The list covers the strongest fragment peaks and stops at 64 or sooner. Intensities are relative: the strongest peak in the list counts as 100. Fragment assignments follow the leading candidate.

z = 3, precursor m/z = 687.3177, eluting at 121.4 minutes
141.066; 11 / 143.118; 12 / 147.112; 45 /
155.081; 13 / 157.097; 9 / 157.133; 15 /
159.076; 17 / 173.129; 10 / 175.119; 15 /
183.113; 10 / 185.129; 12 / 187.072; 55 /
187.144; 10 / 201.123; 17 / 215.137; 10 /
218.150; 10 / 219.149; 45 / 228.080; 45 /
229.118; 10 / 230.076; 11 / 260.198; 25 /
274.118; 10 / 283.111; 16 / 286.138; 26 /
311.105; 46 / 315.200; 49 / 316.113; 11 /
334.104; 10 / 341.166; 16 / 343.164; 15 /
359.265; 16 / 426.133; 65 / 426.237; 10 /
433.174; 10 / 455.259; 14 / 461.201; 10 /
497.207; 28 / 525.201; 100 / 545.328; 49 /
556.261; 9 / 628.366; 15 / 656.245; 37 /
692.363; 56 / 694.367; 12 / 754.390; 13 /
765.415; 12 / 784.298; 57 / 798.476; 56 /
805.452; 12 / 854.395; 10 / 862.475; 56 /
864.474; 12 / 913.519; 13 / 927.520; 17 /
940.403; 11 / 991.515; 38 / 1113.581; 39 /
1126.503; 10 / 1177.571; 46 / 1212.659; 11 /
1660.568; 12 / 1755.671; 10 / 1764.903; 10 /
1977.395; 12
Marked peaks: 147.11 (y1), 157.10 (internal VG), 159.08 (internal GE-CO), 187.07 (internal GE), 201.12 (internal EV-CO), 229.12 (internal EV), 260.20 (y2), 283.11 (a2), 286.14 (internal VGE), 311.11 (b2), 316.11 (internal GEE), 334.10 (internal M(ox)GE), 359.27 (y3), 426.13 (b3), 433.17 (internal M(ox)GEV), 461.20 (b4-CH4SO), 497.21 (a4), 525.20 (b4), 545.33 (y5), 628.37 (y6-CH4SO), 656.25 (b5), 692.36 (y6), 784.30 (b6), 798.48 (y8-CH4SO), 805.45 (y7), 862.48 (y8), 927.52 (y9-CH4SO), 940.40 (b8), 991.52 (y9), 1113.58 (y11-CH4SO), 1177.57 (y11)
Proposed sequence: M(ox)YDVMQVGEEGLM(ox)GEVIK
Confidence: secure
Next best: none in contention
PTMs: oxidation on M1 and oxidation on M13
Monoisotopic mass: 2058.9312 Da
Bond coverage: 15 of 17
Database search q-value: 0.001
From protein: A-type ATP synthase subunit A (atpA, R9T7U9)
Neutral mass: 2058.931 Da
Stretches of unproven order: M1-Y2, G14-E15

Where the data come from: The study asks what drives the large variation in nucleoid-associated protein (NAP) abundance across archaea, combining phylogenomics with quantitative proteomics. This deposit holds whole-cell extract proteomes of Methanomassiliicoccus luminyensis, used to measure relative NAP investment as a fraction of total protein. Peptides were generated by digestion with trypsin. Acquisition details: instrument Q Exactive, fragmentation HCD.